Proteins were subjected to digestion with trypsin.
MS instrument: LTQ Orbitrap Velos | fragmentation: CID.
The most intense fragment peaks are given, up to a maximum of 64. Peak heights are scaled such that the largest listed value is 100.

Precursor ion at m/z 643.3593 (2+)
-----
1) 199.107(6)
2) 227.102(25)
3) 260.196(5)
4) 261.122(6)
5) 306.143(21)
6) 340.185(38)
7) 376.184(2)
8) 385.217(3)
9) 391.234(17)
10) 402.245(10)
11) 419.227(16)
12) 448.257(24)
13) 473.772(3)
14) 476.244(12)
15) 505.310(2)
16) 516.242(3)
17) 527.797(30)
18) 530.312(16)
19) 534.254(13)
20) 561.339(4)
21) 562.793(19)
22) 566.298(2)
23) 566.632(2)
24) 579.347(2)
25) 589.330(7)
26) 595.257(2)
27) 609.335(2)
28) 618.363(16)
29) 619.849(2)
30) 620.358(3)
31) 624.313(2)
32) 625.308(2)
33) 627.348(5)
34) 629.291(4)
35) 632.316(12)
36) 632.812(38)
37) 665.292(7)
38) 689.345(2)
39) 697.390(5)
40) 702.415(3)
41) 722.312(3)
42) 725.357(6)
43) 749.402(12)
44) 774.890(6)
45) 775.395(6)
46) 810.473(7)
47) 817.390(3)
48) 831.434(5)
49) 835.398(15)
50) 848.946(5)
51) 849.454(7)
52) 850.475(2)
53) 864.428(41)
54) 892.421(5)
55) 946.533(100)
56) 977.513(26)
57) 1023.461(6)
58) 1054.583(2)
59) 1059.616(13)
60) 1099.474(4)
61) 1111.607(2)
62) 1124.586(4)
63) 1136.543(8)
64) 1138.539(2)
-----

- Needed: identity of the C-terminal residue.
  That is arginine (R).

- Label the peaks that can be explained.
  476.244: y(4); 589.330: y(5) +I; 702.415: y(6) +L; 946.533: y(8) +PF; 473.772: y(8) 2+; 1059.616: y(9) +I; 530.312: y(9) 2+; 227.102: b(2) +PE; 340.185: b(3) +I; 697.390: b(6) +PFL; 810.473: b(7) +I; 1111.607: b(10) +SVD; 419.227: b(4)-H2O; 566.298: b(5)-H2O; 199.107: a(2)

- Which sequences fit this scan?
  1. PEIPFLISVDR, 99%